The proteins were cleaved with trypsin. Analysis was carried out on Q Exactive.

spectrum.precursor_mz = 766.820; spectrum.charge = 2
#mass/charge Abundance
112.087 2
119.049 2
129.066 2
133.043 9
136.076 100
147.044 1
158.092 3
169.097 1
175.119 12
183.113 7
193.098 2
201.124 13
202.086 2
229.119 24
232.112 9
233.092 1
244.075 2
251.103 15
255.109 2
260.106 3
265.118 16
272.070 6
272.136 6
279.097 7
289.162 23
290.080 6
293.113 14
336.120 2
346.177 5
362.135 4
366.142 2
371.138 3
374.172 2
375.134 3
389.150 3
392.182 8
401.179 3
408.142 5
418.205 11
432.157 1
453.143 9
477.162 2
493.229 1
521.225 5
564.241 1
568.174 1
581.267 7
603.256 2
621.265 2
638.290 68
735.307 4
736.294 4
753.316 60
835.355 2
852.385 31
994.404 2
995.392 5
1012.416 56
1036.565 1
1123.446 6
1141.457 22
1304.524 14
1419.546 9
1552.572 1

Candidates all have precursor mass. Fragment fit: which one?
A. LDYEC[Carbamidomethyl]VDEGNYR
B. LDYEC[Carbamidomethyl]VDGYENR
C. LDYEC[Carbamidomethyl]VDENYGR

The answer is LDYEC[Carbamidomethyl]VDGYENR, option B.

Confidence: secure
Peak assignments: 112.087 = imm R-NH3; 133.043 = imm C(cam); 136.076 = imm Y; 158.092 = y1-NH3; 175.119 = y1; 201.124 = a2; 229.119 = b2; 232.112 = internal-C[Carbamidomethyl]V-CO; 251.103 = internal-DY-CO; 260.106 = internal-C[Carbamidomethyl]V; 265.118 = internal-YE-CO; 272.070 = internal-EC[Carbamidomethyl]-H2O; 272.136 = y2-NH3; 279.097 = internal-DY; 289.162 = y2; 290.080 = internal-EC[Carbamidomethyl]; 293.113 = internal-YE; 336.120 = internal-DGY; 371.138 = internal-EC[Carbamidomethyl]V-H2O; 374.172 = b3-H2O; 375.134 = internal-C[Carbamidomethyl]VD; 389.150 = internal-EC[Carbamidomethyl]V; 392.182 = b3; 401.179 = y3-NH3; 408.142 = internal-DYE; 418.205 = y3; 432.157 = internal-C[Carbamidomethyl]VDG; 453.143 = internal-YEC[Carbamidomethyl]; 493.229 = a4; 521.225 = b4; 564.241 = y4-NH3; 568.174 = internal-DYEC[Carbamidomethyl]; 581.267 = y4; 621.265 = y5-NH3; 638.290 = y5; 735.307 = y6-H2O; 736.294 = y6-NH3; 753.316 = y6; 835.355 = y7-NH3; 852.385 = y7; 994.404 = y8-H2O; 995.392 = y8-NH3; 1012.416 = y8; 1123.446 = y9-H2O; 1141.457 = y9; 1304.524 = y10; 1419.546 = y11